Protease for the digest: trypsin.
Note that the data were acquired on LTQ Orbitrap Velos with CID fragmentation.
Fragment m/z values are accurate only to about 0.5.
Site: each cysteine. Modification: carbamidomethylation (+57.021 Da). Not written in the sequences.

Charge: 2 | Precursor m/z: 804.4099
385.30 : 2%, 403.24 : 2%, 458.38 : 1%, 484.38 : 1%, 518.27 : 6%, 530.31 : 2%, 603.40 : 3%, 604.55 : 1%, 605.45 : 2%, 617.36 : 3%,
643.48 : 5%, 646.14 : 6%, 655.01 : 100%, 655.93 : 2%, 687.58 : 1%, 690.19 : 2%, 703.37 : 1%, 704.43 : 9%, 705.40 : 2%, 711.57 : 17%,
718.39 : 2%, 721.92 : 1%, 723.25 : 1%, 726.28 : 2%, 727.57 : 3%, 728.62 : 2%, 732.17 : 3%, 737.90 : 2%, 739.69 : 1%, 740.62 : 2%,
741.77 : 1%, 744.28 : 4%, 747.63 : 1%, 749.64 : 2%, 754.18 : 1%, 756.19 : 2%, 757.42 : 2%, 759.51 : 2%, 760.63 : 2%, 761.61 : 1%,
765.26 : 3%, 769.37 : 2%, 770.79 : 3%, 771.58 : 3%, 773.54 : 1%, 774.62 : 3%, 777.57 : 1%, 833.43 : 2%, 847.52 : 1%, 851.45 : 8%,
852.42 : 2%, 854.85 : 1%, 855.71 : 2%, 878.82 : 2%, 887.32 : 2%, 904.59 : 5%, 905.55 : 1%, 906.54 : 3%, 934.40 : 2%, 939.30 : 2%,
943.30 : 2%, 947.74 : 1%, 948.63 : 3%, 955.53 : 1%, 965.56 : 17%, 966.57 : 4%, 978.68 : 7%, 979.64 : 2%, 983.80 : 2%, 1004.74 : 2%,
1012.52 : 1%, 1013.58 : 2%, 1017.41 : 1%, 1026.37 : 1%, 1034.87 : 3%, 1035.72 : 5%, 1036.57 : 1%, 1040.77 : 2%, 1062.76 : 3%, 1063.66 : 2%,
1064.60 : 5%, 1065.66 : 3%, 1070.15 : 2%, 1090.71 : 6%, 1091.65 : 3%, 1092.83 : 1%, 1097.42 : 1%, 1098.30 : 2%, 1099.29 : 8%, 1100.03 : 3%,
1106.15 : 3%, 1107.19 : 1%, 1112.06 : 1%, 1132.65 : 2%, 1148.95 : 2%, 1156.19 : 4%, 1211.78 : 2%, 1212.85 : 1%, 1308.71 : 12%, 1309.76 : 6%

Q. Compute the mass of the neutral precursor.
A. That works out to 1606.805 Da: (m/z − 1.00728) × 2.

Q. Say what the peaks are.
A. y4 at 518.27, y5 +V at 617.36, y6 +S at 704.43, y7 +F at 851.45, y8 +N at 965.56, y9 +V at 1064.60, y10 +F at 1211.78, y11 +P at 1308.71, y11++ at 655.01, y12++ +I at 711.57, b6 at 643.48, b8 +NF at 904.59, b10 +SV at 1090.71, y7-H2O at 833.43, y6 M+1 at 705.40, y7 M+1 at 852.42, b8 M+1 at 905.55, y8 M+1 at 966.57, y9 M+1 at 1065.66, b10 M+1 at 1091.65, y10 M+1 at 1212.85, y11 M+1 at 1309.76

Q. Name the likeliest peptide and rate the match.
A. GEIPFVNFSVDQQK
Estimated confidence: high

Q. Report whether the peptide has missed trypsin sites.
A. Zero.